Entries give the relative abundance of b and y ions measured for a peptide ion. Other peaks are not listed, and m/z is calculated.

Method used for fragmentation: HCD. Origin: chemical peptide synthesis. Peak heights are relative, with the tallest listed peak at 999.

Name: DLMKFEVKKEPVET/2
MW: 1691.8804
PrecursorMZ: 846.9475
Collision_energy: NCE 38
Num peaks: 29
120.066 70 y1
229.118 999 b2
249.108 60 y2
348.177 30 y3
360.159 110 b3
445.229 280 y4
465.269 20 y8++
488.254 50 b4
560.315 20 b9++
574.272 40 y5
603.324 20 y10++
624.836 50 b10++
635.322 260 b5
667.372 30 y11++
673.363 30 b11++
702.367 110 y6
722.897 20 b12++
764.365 180 b6
787.418 20 b13++
789.434 10 y13++
830.462 100 y7
863.433 90 b7
929.530 60 y8
991.528 30 b8
1058.573 60 y9
1119.623 30 b9
1205.641 50 y10
1248.666 50 b10
1333.736 20 y11

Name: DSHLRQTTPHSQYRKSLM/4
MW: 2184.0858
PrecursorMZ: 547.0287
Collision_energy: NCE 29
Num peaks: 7
150.058 666 y1
470.236 333 b8++
578.302 333 y14+++
615.997 999 y15+++
623.822 999 y10++
661.683 666 y16+++
679.352 666 b17+++

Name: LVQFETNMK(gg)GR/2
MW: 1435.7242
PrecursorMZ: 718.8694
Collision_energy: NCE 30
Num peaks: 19
175.119 60 y1
213.160 240 b2
232.140 240 y2
341.218 360 b3
410.708 30 y6++
474.278 160 y3
488.287 50 b4
548.764 40 y8++
605.319 190 y4
612.793 140 y9++
617.329 20 b5
662.327 60 y10++
718.377 320 b6
719.362 539 y5
820.409 589 y6
949.452 659 y7
1096.520 999 y8
1224.579 410 y9
1323.647 30 y10

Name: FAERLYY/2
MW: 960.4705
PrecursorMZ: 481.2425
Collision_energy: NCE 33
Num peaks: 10
182.081 549 y1
219.113 130 b2
252.632 20 b4++
345.145 80 y2
504.257 340 b4
614.330 140 y4
617.341 250 b5
743.372 799 y5
780.404 230 b6
814.409 999 y6

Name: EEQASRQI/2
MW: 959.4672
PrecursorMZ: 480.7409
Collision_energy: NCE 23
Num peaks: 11
132.102 112 y1
259.092 245 b2
260.160 153 y2
351.698 418 y6++
387.151 112 b3
416.262 336 y3
458.188 61 b4
503.294 999 y4
574.331 968 y5
701.321 82 b6
702.389 550 y6

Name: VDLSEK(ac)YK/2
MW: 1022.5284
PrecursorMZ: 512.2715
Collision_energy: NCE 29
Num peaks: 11
147.113 80 y1
215.103 589 b2
310.176 120 y2
328.187 60 b3
405.224 100 y6++
415.219 20 b4
480.282 180 y3
609.324 280 y4
696.356 979 y5
809.440 999 y6
924.467 839 y7

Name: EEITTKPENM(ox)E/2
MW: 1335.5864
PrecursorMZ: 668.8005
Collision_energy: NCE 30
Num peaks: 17
148.060 130 y1
259.092 999 b2
295.096 180 y2
372.177 110 b3
409.139 90 y3
473.224 50 b4
483.216 40 y8++
521.756 70 b9++
539.758 30 y9++
574.272 30 b5
595.274 30 b10++
635.234 739 y5
763.329 290 y6
864.377 400 y7
965.424 719 y8
1042.505 30 b9
1078.509 250 y9

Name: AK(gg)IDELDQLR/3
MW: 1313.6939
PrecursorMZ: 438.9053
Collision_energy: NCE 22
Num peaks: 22
175.119 40 y1
208.634 20 y3++
266.148 90 y4++
271.650 20 b4++
288.203 120 y2
314.182 100 b2
322.690 90 y5++
336.172 50 b5++
392.714 30 b6++
416.262 310 y3
427.266 60 b3
450.227 40 b7++
514.256 80 b8++
531.289 999 y4
542.293 70 b4
622.336 10 y9++
644.373 130 y5
671.336 669 b5
773.415 30 y6
784.420 70 b6
888.442 10 y7
899.447 20 b7

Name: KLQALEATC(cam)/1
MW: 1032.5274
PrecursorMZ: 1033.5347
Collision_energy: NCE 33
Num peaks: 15
179.048 220 y1
242.186 200 b2
280.096 360 y2
351.133 130 y3
370.245 579 b3
441.282 799 b4
480.176 70 y4
554.366 999 b5
593.260 50 y5
664.297 40 y6
683.409 779 b6
754.446 689 b7
792.356 60 y7
855.493 390 b8
905.440 20 y8

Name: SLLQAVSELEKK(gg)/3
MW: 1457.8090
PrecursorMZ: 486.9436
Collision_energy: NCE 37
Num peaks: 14
201.123 999 b2
261.156 390 y1
314.207 140 b3
316.192 20 y4++
389.251 779 y2
442.266 80 b4
513.303 120 b5
518.293 400 y3
631.377 450 y4
686.396 20 y11++
760.420 150 y5
847.452 689 y6
946.520 180 y7
1017.557 210 y8

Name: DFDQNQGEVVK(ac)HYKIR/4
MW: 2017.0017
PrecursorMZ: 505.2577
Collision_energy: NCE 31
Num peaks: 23
175.119 110 y1
263.103 210 b2
288.203 70 y2
290.184 20 y4++
329.203 20 y7+++
358.714 100 y5++
378.130 60 b3
416.298 70 y3
424.247 30 y10+++
443.767 360 y6++
493.301 559 y7++
504.948 80 y12+++
506.188 80 b4
542.835 649 y8++
579.361 190 y4
607.356 260 y9++
620.231 80 b5
635.867 999 y10++
699.896 90 y11++
716.420 340 y5
756.918 190 y12++
886.526 200 y6
985.594 90 y7

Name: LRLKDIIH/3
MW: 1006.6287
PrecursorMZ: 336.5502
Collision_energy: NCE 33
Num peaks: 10
156.077 999 y1
269.161 220 y2
270.192 300 b2
313.703 80 b5++
382.245 30 y3
383.277 50 b3
497.272 70 y4
511.371 60 b4
626.398 190 b5
739.482 30 b6

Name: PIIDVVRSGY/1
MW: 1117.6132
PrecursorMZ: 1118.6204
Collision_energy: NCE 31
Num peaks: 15
182.081 10 y1
211.144 140 b2
324.228 70 b3
326.135 20 y3
439.255 380 b4
482.236 60 y4
538.324 300 b5
581.304 60 y5
637.392 100 b6
680.373 999 y6
793.493 230 b7
795.400 60 y7
880.525 50 b8
908.484 20 y8
937.547 50 b9